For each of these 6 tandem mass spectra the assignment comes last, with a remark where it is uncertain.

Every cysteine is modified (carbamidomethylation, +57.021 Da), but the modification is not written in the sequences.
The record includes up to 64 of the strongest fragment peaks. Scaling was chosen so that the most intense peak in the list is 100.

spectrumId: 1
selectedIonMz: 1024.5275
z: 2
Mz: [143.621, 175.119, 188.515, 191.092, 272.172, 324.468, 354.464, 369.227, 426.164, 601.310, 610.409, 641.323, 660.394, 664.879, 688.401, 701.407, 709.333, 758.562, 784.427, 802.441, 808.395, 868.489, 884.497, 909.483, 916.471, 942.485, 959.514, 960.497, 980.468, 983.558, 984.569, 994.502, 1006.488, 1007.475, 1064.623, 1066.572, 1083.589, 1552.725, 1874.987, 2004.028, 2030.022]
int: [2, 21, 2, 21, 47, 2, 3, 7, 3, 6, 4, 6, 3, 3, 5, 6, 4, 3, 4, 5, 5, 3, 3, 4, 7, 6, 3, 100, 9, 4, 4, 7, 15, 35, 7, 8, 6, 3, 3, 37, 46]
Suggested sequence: unknown

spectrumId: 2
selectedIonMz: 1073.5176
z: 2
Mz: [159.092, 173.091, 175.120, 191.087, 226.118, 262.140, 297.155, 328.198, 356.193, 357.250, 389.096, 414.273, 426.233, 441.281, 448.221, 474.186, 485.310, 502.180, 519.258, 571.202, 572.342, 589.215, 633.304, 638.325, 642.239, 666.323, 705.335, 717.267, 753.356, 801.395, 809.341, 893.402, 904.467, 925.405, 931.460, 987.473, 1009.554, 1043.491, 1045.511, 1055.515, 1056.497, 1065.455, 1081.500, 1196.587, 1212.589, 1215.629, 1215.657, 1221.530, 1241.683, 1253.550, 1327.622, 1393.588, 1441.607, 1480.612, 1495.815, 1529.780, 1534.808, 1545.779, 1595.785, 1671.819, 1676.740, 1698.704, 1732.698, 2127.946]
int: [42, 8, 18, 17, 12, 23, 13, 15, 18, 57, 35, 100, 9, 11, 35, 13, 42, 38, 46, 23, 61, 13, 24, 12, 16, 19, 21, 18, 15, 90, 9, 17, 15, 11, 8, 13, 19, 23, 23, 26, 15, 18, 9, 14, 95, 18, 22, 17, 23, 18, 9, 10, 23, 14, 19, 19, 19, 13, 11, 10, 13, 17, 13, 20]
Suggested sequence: not identified

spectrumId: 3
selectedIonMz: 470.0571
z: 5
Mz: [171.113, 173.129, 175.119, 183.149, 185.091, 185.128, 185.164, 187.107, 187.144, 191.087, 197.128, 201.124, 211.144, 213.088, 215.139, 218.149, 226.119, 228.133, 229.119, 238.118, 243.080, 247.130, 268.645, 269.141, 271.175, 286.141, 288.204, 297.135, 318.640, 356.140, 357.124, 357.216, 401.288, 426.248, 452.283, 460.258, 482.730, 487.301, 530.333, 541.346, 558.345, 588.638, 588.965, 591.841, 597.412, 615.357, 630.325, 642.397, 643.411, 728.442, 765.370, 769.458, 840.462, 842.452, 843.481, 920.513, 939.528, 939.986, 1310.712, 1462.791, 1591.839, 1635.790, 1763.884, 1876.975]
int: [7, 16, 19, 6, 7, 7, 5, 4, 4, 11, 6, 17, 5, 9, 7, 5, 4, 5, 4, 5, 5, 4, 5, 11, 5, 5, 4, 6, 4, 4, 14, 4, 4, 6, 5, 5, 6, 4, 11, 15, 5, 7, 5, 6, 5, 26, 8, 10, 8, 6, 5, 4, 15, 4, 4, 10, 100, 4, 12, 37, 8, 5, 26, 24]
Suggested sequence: not identified

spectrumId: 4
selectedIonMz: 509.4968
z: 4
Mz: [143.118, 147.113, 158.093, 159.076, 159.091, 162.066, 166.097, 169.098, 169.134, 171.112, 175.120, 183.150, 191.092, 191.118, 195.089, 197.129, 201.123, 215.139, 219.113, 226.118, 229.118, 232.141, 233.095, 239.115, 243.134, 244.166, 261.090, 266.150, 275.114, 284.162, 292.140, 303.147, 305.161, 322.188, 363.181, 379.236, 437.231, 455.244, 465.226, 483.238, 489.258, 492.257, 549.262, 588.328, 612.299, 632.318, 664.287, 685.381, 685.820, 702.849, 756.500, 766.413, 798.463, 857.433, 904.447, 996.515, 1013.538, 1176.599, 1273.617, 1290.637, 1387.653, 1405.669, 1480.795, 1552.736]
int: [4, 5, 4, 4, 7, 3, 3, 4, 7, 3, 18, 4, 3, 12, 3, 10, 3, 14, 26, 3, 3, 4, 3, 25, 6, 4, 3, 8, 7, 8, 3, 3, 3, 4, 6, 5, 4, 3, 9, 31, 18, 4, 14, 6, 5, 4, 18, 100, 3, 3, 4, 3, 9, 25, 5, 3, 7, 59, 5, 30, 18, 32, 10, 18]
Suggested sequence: no peptide assigned

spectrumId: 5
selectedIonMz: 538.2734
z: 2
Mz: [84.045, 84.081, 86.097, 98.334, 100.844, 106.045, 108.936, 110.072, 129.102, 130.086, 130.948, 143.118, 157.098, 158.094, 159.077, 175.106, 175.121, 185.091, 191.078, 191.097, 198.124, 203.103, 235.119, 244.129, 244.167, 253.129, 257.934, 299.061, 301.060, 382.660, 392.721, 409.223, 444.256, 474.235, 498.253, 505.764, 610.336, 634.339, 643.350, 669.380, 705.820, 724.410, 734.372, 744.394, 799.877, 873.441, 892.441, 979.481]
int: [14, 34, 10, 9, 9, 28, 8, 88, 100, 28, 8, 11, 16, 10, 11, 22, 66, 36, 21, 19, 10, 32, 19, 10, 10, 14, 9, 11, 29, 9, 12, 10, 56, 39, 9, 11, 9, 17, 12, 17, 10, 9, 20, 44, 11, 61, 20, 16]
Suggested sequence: TTETAQPATR
P(correct): 90%
Ion assignments: 175.121 [y(1)+], 444.256 [y(4)+], 643.350 [y(6)+], 744.394 [y(7)+], 873.441 [y(8)+], 203.103 [b(2)+], 158.094 [y(1)-NH3+], 185.091 [b(2)-H2O+], 175.106 [a(2)+], 84.045 [Imm-E-H2O]

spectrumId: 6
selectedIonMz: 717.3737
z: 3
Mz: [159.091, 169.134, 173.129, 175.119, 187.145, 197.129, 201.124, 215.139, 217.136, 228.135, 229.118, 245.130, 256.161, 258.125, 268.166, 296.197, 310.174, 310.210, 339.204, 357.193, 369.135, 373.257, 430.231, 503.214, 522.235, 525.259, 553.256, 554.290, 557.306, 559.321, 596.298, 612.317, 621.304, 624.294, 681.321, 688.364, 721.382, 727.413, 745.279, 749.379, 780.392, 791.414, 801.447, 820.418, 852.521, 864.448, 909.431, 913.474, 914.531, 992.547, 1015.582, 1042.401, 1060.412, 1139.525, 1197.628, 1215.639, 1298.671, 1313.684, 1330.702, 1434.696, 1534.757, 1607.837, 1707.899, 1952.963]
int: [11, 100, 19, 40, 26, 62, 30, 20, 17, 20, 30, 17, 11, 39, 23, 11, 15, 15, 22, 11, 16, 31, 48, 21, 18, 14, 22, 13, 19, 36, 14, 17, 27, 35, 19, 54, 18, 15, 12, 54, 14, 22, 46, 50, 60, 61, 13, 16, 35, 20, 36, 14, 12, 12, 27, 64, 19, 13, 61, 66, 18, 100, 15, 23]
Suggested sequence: no confident match

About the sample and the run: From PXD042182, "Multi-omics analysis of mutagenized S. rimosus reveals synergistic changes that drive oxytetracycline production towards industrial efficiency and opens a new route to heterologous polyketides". The sample was sourced from Streptomyces rimosus subsp. rimosus. Multi-omics comparison of wild-type Streptomyces rimosus with a classical-mutagenesis oxytetracycline hyperproducer, and a derivative in which the oxytetracycline cluster was deleted, grown in mannitol minimal medium. Label-free proteomes were taken during the oxytetracycline production phase (24 h) in biological triplicates. The runs here are MaxQuant peak-list partitions that each contain spectra from all samples. Enzymatic digestion was performed using trypsin. The peptides were measured on Q Exactive HF. These are deconvoluted peaks, so an ion of higher charge, the precursor included, can appear at its 1+ m/z.